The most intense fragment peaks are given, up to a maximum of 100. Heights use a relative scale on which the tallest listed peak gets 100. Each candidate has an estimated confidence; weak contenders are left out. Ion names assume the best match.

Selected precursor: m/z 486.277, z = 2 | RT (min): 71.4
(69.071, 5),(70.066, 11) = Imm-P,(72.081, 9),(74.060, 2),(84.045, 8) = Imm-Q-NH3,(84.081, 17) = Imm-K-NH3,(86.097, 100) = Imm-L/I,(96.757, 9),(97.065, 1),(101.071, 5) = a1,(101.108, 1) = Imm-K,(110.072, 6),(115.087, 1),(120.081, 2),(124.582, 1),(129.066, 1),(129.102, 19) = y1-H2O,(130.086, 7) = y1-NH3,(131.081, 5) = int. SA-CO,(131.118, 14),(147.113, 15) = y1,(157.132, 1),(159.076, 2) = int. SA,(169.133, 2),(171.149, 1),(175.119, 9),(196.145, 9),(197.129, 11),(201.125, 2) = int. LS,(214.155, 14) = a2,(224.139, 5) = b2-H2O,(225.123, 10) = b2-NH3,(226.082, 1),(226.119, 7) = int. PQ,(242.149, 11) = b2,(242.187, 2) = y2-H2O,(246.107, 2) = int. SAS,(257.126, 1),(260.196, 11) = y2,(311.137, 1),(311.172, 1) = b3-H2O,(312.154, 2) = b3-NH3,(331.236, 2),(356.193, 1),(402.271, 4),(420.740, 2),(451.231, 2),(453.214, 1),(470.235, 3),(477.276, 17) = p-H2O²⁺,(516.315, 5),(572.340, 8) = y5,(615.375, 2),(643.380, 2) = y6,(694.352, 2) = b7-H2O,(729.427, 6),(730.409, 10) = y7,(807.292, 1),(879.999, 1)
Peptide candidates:
1) QLSASPQLK, probability 90%
Modifications: none; Elemental formula: C42H74N12O14; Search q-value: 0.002; Source protein: Uncharacterized protein (TRIADDRAFT_56846, B3RWR1)

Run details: The sample was taken from Trichoplax sp. H2. Experimental condition: material: whole animals. Digestion protease: trypsin. Recorded with HCD fragmentation (instrument: Q Exactive).